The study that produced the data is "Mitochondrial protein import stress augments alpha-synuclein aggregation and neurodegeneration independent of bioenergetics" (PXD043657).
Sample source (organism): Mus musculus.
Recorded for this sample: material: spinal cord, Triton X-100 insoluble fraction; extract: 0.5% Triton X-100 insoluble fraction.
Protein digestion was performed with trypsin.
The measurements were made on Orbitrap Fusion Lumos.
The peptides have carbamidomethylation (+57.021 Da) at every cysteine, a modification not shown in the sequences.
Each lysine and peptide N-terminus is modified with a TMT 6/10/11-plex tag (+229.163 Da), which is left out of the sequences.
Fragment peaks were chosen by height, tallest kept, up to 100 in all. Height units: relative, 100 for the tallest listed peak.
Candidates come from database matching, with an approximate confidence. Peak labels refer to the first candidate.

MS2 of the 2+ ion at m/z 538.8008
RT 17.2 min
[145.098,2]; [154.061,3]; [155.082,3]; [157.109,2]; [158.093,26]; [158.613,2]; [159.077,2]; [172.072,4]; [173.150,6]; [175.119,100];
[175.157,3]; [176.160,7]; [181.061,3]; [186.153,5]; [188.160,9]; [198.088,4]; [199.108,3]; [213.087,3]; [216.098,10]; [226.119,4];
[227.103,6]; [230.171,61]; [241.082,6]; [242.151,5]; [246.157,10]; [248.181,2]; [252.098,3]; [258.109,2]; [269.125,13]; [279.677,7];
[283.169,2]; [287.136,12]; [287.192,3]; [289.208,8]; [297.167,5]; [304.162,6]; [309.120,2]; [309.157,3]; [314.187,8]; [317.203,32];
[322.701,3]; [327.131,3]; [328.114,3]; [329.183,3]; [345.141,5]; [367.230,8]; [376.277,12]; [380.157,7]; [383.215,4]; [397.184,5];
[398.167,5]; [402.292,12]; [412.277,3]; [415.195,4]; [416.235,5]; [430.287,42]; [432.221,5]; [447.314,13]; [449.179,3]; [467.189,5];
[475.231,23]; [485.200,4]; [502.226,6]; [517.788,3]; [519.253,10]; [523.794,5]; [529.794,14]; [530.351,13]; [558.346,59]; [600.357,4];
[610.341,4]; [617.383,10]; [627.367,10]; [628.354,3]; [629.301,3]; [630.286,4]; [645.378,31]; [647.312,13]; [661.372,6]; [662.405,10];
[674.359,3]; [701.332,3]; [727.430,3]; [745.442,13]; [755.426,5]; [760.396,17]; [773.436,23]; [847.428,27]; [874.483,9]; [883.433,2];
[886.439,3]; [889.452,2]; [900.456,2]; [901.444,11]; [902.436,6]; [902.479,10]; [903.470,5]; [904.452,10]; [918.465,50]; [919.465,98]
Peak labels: y1 +R (175.119), y2 +E (304.162), y3 +Q (432.221), y4 +S (519.253), y5 +Q (647.312), y6 +L (760.396), b1 +S (317.203), b2 +L (430.287), b3 +Q (558.346), b4 +S (645.378), b5 +Q (773.436), b6 +E (902.479), y1-H2O (157.109), y1-NH3 (158.093), y2-NH3 (287.136), y3-NH3 (415.195), y4-NH3 (502.226), y5-H2O (629.301), y5-NH3 (630.286), b2-H2O (412.277), b4-H2O (627.367), b4-NH3 (628.354), b5-H2O (755.426), a1 (289.208), a2 (402.292), a3 (530.351), a4 (617.383), a5 (745.442), a6 (874.483), precursor-H2O^2 (529.794), internal-QS-H2O (198.088), internal-QS (216.098), internal-LQ (242.151), internal-QE (258.109), internal-SQE-H2O (327.131), internal-LQS (329.183), internal-SQE (345.141), whole tag (230.171)
Peptide candidates:
  SLQSQER: firm
Mods: only the fixed ones
Elemental formula: C41[13C]4H78N13[15N]O16
Theoretical neutral mass: 1075.5825 Da
Precursor mass error: +4.2 ppm
Explained intensity: 55%
Cleavages seen: 6 of 6
Protein match: Endonuclease domain-containing 1 protein (Endod1, Q8C522)
Position in protein: 295-301